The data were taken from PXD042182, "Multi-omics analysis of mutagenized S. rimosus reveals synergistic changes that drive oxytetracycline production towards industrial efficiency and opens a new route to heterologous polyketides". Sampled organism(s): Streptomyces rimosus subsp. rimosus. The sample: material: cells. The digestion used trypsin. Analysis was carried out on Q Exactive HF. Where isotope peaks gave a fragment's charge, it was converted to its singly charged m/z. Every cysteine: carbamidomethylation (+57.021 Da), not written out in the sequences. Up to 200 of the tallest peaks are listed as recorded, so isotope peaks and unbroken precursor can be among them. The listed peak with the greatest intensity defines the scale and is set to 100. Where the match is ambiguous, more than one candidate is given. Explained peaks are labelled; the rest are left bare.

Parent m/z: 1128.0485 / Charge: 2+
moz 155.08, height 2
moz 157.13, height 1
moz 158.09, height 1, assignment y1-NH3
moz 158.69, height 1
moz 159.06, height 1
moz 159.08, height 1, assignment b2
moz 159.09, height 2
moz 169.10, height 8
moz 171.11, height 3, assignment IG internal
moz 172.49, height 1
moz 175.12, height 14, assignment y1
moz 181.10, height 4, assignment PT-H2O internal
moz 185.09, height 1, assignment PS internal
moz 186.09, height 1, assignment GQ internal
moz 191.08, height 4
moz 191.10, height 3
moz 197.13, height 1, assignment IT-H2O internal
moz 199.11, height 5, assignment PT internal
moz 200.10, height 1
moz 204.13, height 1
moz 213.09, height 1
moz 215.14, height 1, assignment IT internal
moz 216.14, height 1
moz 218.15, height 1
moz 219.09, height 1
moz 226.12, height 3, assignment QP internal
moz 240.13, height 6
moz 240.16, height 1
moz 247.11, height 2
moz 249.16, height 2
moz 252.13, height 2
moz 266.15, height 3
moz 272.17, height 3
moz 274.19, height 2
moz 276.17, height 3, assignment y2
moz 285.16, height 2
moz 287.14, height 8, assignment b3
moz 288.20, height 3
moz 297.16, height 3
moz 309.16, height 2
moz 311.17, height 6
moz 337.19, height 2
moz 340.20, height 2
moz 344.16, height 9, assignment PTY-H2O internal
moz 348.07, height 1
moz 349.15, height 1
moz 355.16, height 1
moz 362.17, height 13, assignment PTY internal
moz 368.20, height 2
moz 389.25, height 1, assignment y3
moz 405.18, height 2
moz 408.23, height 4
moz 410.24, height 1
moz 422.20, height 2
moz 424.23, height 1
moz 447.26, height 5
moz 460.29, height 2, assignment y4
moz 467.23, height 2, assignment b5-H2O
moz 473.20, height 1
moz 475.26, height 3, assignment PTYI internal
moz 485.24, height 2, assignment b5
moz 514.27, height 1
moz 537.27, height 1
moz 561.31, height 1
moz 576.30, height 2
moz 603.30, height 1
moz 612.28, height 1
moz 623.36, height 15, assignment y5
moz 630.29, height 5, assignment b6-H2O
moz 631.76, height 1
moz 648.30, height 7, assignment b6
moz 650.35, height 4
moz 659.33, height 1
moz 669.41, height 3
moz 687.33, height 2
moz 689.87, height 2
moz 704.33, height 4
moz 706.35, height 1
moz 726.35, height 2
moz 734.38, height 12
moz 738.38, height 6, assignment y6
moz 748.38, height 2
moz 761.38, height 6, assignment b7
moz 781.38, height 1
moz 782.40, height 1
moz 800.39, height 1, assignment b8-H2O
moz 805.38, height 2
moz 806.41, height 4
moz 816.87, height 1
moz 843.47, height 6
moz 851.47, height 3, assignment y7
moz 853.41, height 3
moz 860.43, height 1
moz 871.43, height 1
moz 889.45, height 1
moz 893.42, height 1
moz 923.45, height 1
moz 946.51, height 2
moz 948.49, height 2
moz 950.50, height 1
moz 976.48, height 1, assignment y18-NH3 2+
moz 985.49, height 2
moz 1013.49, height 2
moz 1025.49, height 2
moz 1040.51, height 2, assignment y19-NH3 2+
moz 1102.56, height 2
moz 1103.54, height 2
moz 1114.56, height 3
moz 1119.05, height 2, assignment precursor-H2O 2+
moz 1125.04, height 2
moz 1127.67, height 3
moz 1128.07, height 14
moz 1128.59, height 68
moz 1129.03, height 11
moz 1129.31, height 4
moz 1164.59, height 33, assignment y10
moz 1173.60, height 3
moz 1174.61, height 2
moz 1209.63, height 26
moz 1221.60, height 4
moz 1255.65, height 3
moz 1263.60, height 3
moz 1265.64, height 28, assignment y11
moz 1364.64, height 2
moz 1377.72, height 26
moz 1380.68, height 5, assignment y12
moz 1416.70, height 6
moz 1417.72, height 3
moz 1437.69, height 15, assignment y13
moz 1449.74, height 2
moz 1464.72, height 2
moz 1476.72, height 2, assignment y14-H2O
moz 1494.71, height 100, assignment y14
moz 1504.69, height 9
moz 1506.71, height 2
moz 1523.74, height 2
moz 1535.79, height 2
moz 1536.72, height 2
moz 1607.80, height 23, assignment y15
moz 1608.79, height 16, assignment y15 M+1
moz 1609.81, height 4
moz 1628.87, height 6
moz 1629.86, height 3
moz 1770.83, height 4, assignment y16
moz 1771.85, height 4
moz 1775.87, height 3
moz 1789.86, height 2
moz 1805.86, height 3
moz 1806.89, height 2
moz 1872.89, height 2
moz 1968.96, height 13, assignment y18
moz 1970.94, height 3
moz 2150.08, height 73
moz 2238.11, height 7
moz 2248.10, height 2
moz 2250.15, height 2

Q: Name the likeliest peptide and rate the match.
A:
1) TGQPTYIGGDTPSELDYAITR, probability 99%

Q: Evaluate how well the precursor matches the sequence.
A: Against the calculated m/z of 1128.0450, the error is +3.1 ppm.